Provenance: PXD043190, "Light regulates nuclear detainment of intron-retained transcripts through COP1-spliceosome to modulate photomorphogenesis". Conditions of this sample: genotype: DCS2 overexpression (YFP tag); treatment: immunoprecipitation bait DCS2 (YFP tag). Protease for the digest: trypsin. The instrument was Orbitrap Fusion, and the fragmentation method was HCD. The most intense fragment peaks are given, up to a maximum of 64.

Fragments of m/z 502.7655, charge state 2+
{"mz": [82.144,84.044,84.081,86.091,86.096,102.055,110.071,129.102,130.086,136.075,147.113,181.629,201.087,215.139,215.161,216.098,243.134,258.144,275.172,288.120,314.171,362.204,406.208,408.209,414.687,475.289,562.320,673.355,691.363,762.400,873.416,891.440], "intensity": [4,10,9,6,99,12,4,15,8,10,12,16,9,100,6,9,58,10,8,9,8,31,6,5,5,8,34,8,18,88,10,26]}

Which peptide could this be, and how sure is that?
LEAESLSQK (prob. 99%)

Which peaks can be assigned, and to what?
immonium E-H2O 84.044, immonium K-NH3 84.081, immonium L/I 86.096, immonium E 102.055, y1-H2O 129.102, y1-NH3 130.086, y1 147.113, internal-EA 201.087, a2 215.139, internal-SQ 216.098, b2 243.134, y2-NH3 258.144, y2 275.172, internal-AES 288.120, b3 314.171, y3 362.204, y4 475.289, y5 562.320, y6-H2O 673.355, y6 691.363, y7 762.400, y8 891.440